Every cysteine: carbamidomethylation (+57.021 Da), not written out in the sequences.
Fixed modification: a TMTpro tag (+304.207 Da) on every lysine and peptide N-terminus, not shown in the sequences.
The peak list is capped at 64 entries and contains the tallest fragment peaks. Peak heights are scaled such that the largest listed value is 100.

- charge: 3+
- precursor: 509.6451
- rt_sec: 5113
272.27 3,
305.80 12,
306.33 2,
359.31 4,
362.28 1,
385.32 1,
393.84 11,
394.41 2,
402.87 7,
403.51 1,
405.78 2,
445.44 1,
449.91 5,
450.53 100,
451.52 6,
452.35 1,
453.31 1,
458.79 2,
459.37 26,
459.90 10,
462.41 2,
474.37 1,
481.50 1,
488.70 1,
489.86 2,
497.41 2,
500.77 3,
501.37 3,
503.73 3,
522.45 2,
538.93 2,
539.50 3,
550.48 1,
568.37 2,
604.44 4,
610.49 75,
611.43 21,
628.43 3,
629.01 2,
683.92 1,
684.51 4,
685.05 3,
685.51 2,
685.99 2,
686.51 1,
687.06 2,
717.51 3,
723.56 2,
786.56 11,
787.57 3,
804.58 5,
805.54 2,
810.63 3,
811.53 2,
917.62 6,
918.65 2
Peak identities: 272.27 = y2, 610.49 = y5, 305.80 = y5²⁺, 723.56 = y6, 810.63 = y7, 604.44 = b3, 717.51 = b4, 804.58 = b5, 402.87 = b5²⁺, 917.62 = b6, 459.37 = b6²⁺, 628.43 = b9²⁺, 786.56 = b5-H2O, 393.84 = b5-H2O²⁺, 450.53 = b6-H2O²⁺, 611.43 = y5+i, 787.57 = b5-H2O+i, 805.54 = b5+i, 811.53 = y7+i, 918.65 = b6+i
Putative peptide: DIALSLPQLPR
Confidence: confident
Lower-ranked matches: nothing close
Modified residues: only the fixed ones
Formula: C63[13C]7H120N16[15N]2O19
Precursor error: -1.2 ppm
Explained intensity: 77%
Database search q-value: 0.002
Source protein: FAST kinase domain-containing protein 2, mitochondrial (FASTKD2, Q9NYY8)
Precursor neutral mass: 1525.913 Da
Order not shown by the fragments: D1-A3, P7-L9, P10-R11

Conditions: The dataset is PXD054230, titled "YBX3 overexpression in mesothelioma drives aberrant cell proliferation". The analysed material came from Homo sapiens. Sample details: material: cultured cells; extract: OOPS interface (RNA-bound proteins); mixed conditions: mesothelioma patient-derived cell lines 7T, 8T, 13T and healthy primary control cells. Proteolysis was carried out with trypsin. These are CID spectra acquired on Orbitrap Fusion Lumos. Fragment m/z values are accurate only to about 0.5.